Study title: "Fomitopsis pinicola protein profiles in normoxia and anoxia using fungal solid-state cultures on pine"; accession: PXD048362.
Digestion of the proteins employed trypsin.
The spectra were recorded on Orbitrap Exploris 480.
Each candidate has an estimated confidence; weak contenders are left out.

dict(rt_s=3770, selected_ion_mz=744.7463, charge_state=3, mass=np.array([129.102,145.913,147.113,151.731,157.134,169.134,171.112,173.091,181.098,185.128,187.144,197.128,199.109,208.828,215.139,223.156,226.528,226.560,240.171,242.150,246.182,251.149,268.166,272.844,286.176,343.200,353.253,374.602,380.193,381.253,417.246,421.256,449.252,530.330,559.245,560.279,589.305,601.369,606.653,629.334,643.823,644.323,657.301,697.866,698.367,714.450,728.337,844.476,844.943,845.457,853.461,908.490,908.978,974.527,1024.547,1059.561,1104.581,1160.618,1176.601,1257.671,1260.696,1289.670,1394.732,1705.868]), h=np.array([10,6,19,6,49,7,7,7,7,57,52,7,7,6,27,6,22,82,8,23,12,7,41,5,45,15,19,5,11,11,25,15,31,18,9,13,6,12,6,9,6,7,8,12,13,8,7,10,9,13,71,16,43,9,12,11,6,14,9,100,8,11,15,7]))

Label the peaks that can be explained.
y1 (147.113), y2 (246.182), y4 (417.246), y5 (530.330), y6 (601.369), y7 (714.450), y10 (1059.561), y11 (1160.618), y12 (1257.671), y12^2+ (629.334), y13 (1394.732), y13^2+ (697.866), y16^2+ (853.461), y19^2+ (1024.547), b2 (185.128), b3 (286.176), b12 (1260.696), b17^2+ (908.490), y1-H2O (129.102), y3-NH3 (343.200), y16-NH3^2+ (844.943), y17-NH3^2+ (908.978), b3-H2O (268.166), b4-H2O (381.253), a2 (157.134), internal IG (171.112), internal AT (173.091), internal PT-H2O (181.098), internal TL-CO (187.144), internal TL-H2O (197.128), internal PT (199.109), internal TL (215.139), internal LH-CO (223.156), internal LQ (242.150), internal LH (251.149), internal PTLH (449.252), y13^2+ M+1 (698.367)

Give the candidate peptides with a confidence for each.
LATLQPTLHPTSEELAIGNVK, 99%

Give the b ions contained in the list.
b2, b3, b12 and b17.

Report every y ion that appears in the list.
y1, y2, y4, y5, y6, y7, y10, y11, y12, y13, y16 and y19.

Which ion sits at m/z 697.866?
Peak m/z 697.866 -> y13^2+: the last 13 residues (HPTSEELAIGNVK), charge 2+.

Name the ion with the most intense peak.
It is y12 at m/z 1257.671: the last 12 residues (PTSEELAIGNVK), charge 1+.